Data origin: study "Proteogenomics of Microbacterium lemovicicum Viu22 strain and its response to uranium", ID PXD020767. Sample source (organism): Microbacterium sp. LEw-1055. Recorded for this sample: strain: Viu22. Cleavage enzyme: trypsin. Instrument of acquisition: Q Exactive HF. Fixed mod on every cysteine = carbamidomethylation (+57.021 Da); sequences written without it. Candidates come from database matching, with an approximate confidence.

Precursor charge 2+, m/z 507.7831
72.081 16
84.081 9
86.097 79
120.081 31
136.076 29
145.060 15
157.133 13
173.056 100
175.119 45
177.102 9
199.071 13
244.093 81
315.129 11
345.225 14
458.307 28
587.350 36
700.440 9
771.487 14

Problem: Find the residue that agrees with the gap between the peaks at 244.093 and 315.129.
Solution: Peak-to-peak difference 71.036; matches alanine (A), residue mass 71.037.

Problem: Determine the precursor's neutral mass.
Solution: By the relation M = (m/z − 1.00728) × 2, M is 1013.552 Da.

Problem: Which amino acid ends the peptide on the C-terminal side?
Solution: R, arginine.

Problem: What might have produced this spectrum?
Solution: {"DGAAIEIGLR": 0.85, "DGAAIELGLR": 0.15}

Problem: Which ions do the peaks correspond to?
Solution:
- Imm-L/I, 86.097
- a2, 145.060
- b2, 173.056
- y1, 175.119
- b3, 244.093
- b4, 315.129
- y3, 345.225
- y4, 458.307
- y5, 587.350
- y6, 700.440

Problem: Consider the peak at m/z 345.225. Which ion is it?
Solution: The peak at m/z 345.225 belongs to y3, i.e. the last 3 residues (GLR), charge 1+.